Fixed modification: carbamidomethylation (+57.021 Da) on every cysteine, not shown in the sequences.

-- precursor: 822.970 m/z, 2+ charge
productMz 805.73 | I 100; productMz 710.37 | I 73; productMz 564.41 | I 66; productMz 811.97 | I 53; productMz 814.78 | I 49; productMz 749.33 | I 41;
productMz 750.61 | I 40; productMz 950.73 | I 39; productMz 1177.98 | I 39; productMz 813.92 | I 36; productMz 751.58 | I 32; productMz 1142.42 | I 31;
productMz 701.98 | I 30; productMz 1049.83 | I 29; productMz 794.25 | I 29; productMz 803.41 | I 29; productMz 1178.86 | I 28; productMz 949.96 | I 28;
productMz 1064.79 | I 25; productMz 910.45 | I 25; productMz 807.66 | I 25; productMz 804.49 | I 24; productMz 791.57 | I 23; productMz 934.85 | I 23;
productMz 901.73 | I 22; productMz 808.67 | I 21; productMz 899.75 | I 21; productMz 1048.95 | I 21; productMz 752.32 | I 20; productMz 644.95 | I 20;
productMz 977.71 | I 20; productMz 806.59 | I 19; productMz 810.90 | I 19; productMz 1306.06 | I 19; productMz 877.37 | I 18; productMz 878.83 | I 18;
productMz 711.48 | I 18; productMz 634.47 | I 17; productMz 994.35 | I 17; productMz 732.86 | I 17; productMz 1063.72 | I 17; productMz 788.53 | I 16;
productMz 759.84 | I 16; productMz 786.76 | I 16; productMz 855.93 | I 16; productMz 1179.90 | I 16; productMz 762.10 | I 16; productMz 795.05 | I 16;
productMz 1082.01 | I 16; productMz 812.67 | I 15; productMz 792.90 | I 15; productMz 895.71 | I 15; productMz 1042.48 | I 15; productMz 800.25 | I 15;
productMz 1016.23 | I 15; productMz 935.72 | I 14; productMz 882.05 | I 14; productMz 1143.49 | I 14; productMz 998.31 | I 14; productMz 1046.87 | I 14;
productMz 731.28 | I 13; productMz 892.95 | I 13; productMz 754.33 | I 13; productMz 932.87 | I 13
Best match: LLLQENIASVFLER
Match probability: 99%
Close rivals: none close
Modified residues: none | Theoretical neutral mass: 1643.9247 Da | Backbone bonds with an ion: 7 of 13 | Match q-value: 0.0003 | Residues the ladder does not order: I7-A8, S9-V10, F11-R14
Ions assigned: 564.41 is y4, 710.37 is y12^2, 750.61 is y6, 807.66 is b7-17, 813.92 is precursor-18^2, 895.71 is b8, 934.85 is y8, 935.72 is y8 13C, 1048.95 is y9, 1063.72 is b10-18, 1064.79 is b10-17, 1082.01 is b10, 1177.98 is y10, 1178.86 is y10 13C, 1306.06 is y11

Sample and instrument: The sample is from Selaginella moellendorffii. Conditions of this sample: run type: fraction series; material: green tissue; extract: native protein extract, size exclusion chromatography; fraction: SEC fraction 30. The proteins underwent trypsin digestion. The instrument was Orbitrap Fusion Lumos. Fragment m/z values are accurate only to about 0.5.